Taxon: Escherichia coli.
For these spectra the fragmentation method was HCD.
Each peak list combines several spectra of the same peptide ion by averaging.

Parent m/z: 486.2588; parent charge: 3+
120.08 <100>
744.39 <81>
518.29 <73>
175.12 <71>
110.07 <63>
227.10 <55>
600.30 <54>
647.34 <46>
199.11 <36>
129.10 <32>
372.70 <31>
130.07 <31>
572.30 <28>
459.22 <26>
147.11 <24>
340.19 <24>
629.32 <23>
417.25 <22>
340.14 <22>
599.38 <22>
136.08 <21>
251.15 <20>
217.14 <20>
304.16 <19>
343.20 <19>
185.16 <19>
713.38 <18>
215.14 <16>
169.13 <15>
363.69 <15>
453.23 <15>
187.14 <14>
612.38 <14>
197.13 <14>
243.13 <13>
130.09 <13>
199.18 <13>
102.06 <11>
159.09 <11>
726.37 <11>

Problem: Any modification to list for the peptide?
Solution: Nope.

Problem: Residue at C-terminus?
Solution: R (arginine).

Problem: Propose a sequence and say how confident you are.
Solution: FCVHLIPETLER (0.99)

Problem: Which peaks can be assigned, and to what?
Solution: immonium F at 120.08; y6 at 744.39; y4 at 518.29; y1 at 175.12; immonium H at 110.07; internal PE at 227.10; b5 at 600.30; y5 at 647.34; internal PE-CO at 199.11; y6(2+) at 372.70; a5 at 572.30; internal IPE at 340.19; y5-H2O at 629.32; y3 at 417.25; internal CVH at 340.14; internal HL at 251.15; y2 at 304.16; b6 at 713.38; internal TL at 215.14; y6-H2O(2+) at 363.69; internal CVHL at 453.23; internal TL-CO at 187.14; internal TL-H2O at 197.13; internal LE at 243.13; immonium E at 102.06; y6-H2O at 726.37

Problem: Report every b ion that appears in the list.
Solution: b5 and b6.